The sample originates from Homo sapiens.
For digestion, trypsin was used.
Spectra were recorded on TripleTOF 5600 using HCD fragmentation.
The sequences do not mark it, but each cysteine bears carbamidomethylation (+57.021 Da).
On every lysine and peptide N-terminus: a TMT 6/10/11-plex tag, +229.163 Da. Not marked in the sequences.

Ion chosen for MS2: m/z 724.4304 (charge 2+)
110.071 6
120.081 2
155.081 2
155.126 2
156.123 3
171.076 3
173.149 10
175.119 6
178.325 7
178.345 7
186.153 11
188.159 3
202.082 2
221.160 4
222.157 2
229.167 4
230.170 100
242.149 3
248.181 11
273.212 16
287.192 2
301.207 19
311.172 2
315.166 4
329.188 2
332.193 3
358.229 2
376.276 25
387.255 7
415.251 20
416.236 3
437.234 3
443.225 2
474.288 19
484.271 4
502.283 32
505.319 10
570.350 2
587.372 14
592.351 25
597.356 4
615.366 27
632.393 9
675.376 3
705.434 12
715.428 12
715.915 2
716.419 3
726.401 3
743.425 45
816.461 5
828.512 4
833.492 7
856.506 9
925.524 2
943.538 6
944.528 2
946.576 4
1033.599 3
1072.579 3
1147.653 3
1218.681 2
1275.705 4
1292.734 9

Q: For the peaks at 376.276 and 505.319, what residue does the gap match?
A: The spacing comes out at 129.043. That corresponds to glutamate (E), residue mass 129.043.

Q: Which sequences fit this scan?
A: ANSLQISEK (0.99)

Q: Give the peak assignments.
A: int NS 202.082; tag ion 230.170; int LQ 242.149; a1 273.212; b1 301.207; int NSL 315.166; y1 376.276; a2 387.255; b2 415.251; int NSLQ 443.225; a3 474.288; b3-H2O 484.271; b3 502.283; y2 505.319; a4 587.372; y3 592.351; b4-H2O 597.356; b4 615.366; y4 705.434; precursor-H2O 2+ 715.428; precursor-NH3 2+ 715.915; precursor-NH3 2+ M+1 716.419; b5-NH3 726.401; b5 743.425; y5-NH3 816.461; a6 828.512; y5 833.492; b6 856.506; b7-H2O 925.524; b7 943.538; y6 946.576; b8 1072.579; y8 1147.653

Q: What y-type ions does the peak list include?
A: y1, y2, y3, y4, y5, y6 and y8.